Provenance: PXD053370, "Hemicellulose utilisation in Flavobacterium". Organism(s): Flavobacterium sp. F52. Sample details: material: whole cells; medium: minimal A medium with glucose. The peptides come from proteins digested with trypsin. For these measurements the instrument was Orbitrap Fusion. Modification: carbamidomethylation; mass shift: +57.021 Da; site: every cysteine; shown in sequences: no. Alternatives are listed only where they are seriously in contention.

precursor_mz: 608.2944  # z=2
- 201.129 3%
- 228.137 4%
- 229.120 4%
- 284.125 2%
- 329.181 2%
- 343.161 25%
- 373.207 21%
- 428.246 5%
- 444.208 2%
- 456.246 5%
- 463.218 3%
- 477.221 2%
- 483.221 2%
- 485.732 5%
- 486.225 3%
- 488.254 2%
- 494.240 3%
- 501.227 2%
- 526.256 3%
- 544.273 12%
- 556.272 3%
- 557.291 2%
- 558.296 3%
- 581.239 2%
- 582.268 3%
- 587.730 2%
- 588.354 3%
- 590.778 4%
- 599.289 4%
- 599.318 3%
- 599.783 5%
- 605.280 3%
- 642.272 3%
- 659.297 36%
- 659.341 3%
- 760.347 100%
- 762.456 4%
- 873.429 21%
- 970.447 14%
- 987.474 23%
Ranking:
* DLNLTDGNPEK: 99%
Elemental formula: C50H82N14O21; Calculated mass: 1214.5779 Da; Error: -3.0 ppm; Matched intensity: 83%; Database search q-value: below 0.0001; Order taken from the database: D1-L2, G7-N8, P9-K11
Fragment assignments: y3 +PEK (373.207), y5 +GN (544.273), y6 +D (659.297), y7 +T (760.347), y8 +L (873.429), y9 +N (987.474), y9²⁺ (494.240), b2 +DL (229.120), b3 +N (343.161), b4 +L (456.246), b5 +T (557.291), y5-H2O (526.256), y6-NH3 (642.272), y9-NH3 (970.447), y9-NH3²⁺ (485.732), parent-H2O²⁺ (599.289), parent-NH3²⁺ (599.783), internal-NLT (329.181), internal-NLTD (444.208)